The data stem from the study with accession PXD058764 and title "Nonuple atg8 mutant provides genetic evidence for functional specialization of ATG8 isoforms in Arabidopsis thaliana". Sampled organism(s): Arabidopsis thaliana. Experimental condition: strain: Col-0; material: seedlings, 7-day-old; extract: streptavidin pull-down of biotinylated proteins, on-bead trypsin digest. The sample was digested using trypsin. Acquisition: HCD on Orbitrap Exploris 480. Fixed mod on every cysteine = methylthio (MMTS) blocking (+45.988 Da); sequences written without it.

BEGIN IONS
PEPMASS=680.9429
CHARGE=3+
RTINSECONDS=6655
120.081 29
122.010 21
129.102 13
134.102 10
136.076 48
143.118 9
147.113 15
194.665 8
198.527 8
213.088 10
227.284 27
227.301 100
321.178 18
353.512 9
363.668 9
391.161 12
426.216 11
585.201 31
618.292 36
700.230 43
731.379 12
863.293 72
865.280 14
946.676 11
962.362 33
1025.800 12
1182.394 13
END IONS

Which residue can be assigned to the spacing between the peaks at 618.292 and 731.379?
Here the gap is 113.087, a match for leucine or isoleucine (L/I) with its residue mass of 113.084.

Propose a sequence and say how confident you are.
* LNQDFLQCAVYDCDSSK (prob. 99%)

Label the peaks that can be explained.
863.293 [y7], 136.076 [imm. Y], 700.230 [y6], 618.292 [b5], 962.362 [y8], 585.201 [y5], 120.081 [imm. F], 321.178 [y3], 147.113 [y1], 1182.394 [y10], 129.102 [y1-H2O], 731.379 [b6], 391.161 [internal-QDF]

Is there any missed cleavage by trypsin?
Zero.